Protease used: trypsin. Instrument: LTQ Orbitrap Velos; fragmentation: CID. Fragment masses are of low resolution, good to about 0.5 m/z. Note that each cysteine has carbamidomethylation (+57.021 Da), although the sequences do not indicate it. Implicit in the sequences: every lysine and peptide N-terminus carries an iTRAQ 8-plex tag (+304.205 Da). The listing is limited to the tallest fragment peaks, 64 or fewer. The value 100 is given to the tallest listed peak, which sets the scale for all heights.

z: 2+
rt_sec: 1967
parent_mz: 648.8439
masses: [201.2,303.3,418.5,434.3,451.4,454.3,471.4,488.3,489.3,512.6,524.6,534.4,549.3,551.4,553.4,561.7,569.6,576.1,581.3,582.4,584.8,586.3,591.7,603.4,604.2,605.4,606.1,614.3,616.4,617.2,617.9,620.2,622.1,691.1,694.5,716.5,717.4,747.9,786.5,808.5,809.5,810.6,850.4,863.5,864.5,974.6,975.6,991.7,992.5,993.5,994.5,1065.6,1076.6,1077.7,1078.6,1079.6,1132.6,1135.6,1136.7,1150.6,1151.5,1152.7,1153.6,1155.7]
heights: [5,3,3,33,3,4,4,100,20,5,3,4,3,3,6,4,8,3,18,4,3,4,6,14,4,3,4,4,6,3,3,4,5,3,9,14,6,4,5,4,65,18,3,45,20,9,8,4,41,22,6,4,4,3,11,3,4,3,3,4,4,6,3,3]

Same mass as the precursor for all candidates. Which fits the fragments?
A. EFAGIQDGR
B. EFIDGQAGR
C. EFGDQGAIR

The answer is B. Counting the matched b and y ions gives 5 for A, 11 for B and 4 for C.

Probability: 0.99
Annotation: y_3 at 303.3; b_1 at 434.3; y_5-NH3 at 471.4; y_5 at 488.3; y_5+i at 489.3; a_2 at 553.4; b_2 at 581.3; b_2+i at 582.4; y_6-NH3 at 586.3; y_6 at 603.4; y_6+i at 604.2; b_3 at 694.5; y_7 at 716.5; y_7+i at 717.4; b_4 at 809.5; b_4+i at 810.6; y_8 at 863.5; y_8+i at 864.5; b_6 at 994.5; b_7 at 1065.6